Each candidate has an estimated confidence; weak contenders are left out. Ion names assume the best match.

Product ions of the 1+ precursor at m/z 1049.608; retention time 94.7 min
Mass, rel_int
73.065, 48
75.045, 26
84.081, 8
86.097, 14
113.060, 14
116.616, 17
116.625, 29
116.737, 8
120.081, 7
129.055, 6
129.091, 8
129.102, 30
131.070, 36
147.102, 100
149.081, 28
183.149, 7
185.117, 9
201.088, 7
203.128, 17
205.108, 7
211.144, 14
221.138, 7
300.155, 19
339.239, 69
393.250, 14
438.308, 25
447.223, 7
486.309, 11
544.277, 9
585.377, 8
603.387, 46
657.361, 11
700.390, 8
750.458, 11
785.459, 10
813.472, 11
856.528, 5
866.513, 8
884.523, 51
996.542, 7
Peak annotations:
y3 +KVF 393.250
y5 +PL 603.387
y6 +F 750.458
b2 +AE 201.088
b3 +V 300.155
b4 +F 447.223
b5 +P 544.277
b6 +L 657.361
b7 +K 785.459
b8 +V 884.523
b8-H2O 866.513
a8 856.528
int. PLK 339.239
int. PLKV 438.308
int. FPLK 486.309
immonium K-NH3 84.081
immonium L/I 86.097
immonium F 120.081
Candidates, best first: {"AEVFPLKVF": "99%"}
Modified residues: none; Elemental formula: C53H80N10O12; Calculated mass: 1048.5957 Da; Intensity explained: 43%; Bond coverage: 7 of 8; From protein: Transmembrane protein 35B (TMEM35B, Q8NCS4); Residues: 44-52

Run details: organism=Homo sapiens. No protease digestion was performed before the peptides were measured. Measured on Q Exactive (HCD).